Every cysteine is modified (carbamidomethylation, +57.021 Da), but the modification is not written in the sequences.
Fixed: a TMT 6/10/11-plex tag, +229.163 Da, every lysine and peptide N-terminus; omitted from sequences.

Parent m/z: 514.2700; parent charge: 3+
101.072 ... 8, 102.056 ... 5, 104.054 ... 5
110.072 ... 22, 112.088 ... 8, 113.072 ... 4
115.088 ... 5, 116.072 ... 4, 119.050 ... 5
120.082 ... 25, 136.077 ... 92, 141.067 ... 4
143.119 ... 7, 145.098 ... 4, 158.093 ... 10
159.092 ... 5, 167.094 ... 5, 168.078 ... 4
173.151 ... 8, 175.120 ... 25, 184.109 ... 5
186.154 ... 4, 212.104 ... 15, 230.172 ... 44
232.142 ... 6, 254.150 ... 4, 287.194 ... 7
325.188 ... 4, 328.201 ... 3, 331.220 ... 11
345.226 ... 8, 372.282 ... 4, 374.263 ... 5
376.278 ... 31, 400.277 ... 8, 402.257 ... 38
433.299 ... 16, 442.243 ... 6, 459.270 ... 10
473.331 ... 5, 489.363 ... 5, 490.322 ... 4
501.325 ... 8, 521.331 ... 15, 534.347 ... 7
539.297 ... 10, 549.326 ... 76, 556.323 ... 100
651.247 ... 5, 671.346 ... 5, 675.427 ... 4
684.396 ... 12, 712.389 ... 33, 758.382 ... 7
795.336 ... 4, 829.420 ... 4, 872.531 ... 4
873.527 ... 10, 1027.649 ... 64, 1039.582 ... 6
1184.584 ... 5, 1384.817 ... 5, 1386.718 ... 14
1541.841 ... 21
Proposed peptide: TAFYASDPNLGR
Match probability: 99%
Mods: only the fixed ones
Molecular formula: C66[13C]4H106N17[15N]O21
Monoisotopic mass: 1539.7884 Da
Precursor error: -0.2 ppm
Intensity explained: 63%
Bond coverage: 11 of 11
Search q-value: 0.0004
Protein: Arginine biosynthesis bifunctional protein ArgJ (argJ, Q0K6N4)
Location: 313-324
Protein's organism: Cupriavidus necator
Order taken from the database: none
Peak annotations:
m/z 175.120: y1
m/z 232.142: y2
m/z 345.226: y3
m/z 459.270: y4
m/z 556.323: y5
m/z 671.346: y6
m/z 758.382: y7
m/z 829.420: y8
m/z 331.220: b1
m/z 402.257: b2
m/z 549.326: b3
m/z 712.389: b4
m/z 158.093: y1-NH3
m/z 328.201: y3-NH3
m/z 442.243: y4-NH3
m/z 539.297: y5-NH3
m/z 374.263: a2
m/z 521.331: a3
m/z 684.396: a4
m/z 184.109: internal PN-CO
m/z 212.104: internal PN
m/z 325.188: internal PNL
m/z 112.088: immonium R-NH3
m/z 120.082: immonium F
m/z 136.077: immonium Y
m/z 230.172: intact tag

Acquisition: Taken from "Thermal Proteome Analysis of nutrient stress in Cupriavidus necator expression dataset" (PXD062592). Biological source: Cupriavidus necator H16. The sample: strain: H16; material: cells. Peptides were generated by digestion with trypsin. The measurements were made on Q Exactive. Processing: isotope clusters collapsed and converted to charge 1; other peaks left as measured.